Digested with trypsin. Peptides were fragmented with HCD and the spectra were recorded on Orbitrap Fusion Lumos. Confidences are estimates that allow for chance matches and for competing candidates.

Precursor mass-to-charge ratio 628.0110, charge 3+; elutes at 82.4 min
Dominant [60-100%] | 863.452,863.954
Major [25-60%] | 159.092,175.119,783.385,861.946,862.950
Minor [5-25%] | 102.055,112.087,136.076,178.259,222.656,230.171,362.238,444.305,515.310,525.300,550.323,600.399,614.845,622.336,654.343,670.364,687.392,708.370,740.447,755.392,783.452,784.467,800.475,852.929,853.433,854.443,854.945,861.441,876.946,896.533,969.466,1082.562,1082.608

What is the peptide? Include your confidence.
(+304.21)-GYEEWLLNEIRR
Estimated confidence: very high

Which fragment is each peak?
  175.119 y1
  444.305 y3
  222.656 y3++
  687.392 y5
  800.475 y6
  550.323 y8++
  614.845 y9++
  362.238 b1
  525.300 b2
  654.343 b3
  783.385 b4
  969.466 b5
  670.364 y5-NH3
  783.452 y6-NH3
  896.533 y7-NH3
  1082.608 y8-NH3
  755.392 a4
  622.336 precursor-NH3+++
  102.055 E immonium
  112.087 R-NH3 immonium
  136.076 Y immonium
  159.092 W immonium

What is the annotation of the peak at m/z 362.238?
What appears at m/z 362.238 is b1, namely the first residue (G), charge 1+.

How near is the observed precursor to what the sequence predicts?
Error +2.2 ppm vs. calculated m/z 628.0096.